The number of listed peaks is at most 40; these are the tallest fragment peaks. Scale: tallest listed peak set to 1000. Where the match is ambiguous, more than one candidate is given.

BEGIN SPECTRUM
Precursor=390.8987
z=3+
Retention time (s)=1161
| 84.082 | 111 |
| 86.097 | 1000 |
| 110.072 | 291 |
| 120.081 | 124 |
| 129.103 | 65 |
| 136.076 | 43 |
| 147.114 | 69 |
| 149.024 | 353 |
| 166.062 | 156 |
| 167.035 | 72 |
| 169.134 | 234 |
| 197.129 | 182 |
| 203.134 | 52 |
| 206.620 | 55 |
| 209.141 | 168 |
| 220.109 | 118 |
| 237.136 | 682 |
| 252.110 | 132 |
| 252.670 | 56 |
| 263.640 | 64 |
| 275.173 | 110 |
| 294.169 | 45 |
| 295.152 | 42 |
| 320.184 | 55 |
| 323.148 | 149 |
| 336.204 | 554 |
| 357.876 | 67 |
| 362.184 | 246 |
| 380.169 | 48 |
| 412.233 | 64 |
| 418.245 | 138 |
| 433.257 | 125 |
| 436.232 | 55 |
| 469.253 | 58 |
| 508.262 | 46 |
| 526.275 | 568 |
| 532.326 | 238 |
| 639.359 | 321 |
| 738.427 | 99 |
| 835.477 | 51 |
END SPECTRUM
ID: VHVPVIGGHAGK
How sure: secure
Close rivals: none
Molecular formula: C53H87N17O13 | Monoisotopic mass: 1169.6669 Da | Cleavages seen: 10 of 11 | From protein: Malate dehydrogenase (MDH2, F6TYW4) | Position in protein: 192-203 | Taxon: Equus caballus | Observed mass: 1169.674 Da | Residues the ladder does not order: A10-G11
Labelled peaks: 86.097 is imm(L/I), 237.136 is b2, 526.275 is y6, 336.204 is b3, 639.359 is y7, 110.072 is imm(H), 532.326 is b5, 169.134 is VP-CO internal, 197.129 is VP internal, 209.141 is a2, 323.148 is GGHA internal, 418.245 is y9++, 252.110 is GGH internal, 433.257 is b4, 84.082 is imm(K-NH3), 275.173 is y3, 738.427 is y8, 147.114 is y1, 357.876 is y11+++, 129.103 is y1-H2O, 412.233 is y4, 263.640 is y6++, 469.253 is y5, 320.184 is y7++, 206.620 is y4++, 835.477 is y9

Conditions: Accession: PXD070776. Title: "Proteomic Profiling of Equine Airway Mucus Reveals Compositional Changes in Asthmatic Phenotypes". The origin of the sample is Equus caballus. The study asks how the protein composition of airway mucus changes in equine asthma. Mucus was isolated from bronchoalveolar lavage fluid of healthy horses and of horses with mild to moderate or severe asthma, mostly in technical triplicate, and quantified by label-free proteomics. Conditions of this sample: material: airway mucus from bronchoalveolar lavage fluid; extract: Alcian Blue precipitated mucus pellet, FASP tryptic digest. The sample was digested using trypsin. Fragmentation by HCD; spectra measured on Q Exactive HF.